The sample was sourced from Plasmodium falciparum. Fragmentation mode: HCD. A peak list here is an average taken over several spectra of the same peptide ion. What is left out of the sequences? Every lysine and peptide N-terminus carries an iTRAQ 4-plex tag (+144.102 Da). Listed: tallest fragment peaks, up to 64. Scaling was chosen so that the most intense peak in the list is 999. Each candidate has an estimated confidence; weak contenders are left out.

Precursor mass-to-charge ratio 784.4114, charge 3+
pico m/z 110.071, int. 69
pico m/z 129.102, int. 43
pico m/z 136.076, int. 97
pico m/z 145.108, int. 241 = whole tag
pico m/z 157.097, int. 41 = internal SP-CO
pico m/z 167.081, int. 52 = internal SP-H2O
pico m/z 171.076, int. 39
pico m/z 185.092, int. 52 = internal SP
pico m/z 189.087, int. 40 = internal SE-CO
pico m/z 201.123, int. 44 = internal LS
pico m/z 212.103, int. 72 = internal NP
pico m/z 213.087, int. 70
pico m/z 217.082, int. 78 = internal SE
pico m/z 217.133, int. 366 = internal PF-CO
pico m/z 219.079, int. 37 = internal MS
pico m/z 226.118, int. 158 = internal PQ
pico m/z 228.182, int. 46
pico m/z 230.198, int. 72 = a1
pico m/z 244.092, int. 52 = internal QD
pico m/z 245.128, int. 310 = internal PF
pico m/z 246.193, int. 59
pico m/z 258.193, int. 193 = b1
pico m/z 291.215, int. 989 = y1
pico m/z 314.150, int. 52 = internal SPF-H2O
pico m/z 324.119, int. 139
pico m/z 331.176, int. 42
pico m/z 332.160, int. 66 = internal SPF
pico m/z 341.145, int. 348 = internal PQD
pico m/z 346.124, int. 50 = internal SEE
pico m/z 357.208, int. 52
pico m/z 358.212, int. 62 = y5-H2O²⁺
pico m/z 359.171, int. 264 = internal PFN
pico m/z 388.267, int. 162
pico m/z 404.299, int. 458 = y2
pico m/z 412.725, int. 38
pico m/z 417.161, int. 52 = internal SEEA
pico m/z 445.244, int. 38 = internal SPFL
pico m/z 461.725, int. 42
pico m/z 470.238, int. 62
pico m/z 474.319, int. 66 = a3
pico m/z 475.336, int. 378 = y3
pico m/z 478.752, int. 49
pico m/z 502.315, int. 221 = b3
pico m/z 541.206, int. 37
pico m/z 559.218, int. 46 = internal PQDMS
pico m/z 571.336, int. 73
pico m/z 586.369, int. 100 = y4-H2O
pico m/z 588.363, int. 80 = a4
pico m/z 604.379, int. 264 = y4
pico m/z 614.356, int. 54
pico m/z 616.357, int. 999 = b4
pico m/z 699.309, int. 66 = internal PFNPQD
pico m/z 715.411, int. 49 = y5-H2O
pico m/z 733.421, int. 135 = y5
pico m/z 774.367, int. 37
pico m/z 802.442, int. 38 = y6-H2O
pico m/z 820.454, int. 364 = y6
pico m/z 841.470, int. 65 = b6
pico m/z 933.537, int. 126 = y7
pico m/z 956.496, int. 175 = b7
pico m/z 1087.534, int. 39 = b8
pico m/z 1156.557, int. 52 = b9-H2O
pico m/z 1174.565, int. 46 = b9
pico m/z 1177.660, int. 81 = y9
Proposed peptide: LPFNPQDMSPFLSEEAIK
Probability: 99%
Next best: none close
Formula: C102[13C]6H167N23[15N]2O31S
Calculated mass: 2350.2123 Da
Matched intensity: 86%